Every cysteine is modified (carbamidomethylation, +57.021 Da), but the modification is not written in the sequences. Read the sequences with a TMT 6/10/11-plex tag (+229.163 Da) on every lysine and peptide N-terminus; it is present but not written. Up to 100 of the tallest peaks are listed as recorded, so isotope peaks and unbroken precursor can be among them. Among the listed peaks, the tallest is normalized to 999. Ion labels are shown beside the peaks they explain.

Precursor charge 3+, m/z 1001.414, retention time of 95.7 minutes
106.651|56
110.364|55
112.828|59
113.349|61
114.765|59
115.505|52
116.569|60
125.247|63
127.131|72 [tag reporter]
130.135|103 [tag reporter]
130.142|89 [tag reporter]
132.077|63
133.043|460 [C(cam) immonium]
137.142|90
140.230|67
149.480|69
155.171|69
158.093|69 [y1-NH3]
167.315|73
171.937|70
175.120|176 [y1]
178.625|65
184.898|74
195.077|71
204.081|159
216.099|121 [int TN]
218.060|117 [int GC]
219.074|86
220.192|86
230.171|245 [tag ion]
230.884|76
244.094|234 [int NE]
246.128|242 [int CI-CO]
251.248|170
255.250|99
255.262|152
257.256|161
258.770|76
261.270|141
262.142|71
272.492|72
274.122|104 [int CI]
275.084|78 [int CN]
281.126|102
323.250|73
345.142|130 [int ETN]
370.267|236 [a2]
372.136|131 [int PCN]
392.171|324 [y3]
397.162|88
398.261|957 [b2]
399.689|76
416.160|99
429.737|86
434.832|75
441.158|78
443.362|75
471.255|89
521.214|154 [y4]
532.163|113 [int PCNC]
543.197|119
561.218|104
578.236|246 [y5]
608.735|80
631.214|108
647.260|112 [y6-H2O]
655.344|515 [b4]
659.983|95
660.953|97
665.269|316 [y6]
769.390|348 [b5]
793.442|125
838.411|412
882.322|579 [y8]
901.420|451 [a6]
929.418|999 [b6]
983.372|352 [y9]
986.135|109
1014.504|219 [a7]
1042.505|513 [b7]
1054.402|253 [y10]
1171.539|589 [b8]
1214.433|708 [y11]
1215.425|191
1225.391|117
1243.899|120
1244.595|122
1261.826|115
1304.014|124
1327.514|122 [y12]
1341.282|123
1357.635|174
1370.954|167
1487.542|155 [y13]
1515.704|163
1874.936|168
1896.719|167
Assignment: PAPCNCIETNECICATGCSGEGCR - 99%
Theoretical neutral mass: 3001.2118 Da
Bond coverage: 17 of 23
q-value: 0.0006

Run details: The biological material was derived from Mytilus galloprovincialis. Protein extraction, acetone precipitation, TCEP reduction, iodoacetamide alkylation, trypsin digestion, TMT10plex labelling, multiplexing and pre-fractionation into 8 fractions; LC-ESI-MS/MS on an LTQ Orbitrap Elite. The sample: material: oocytes; multiplexed conditions: seawater control, DMSO 1.5 M, ethylene glycol 1.5 M, each cryoprotectant with flash freezing or monitored slow freezing; fraction: 2. Proteins were proteolysed with trypsin. Instrument for these spectra: LTQ Orbitrap Elite.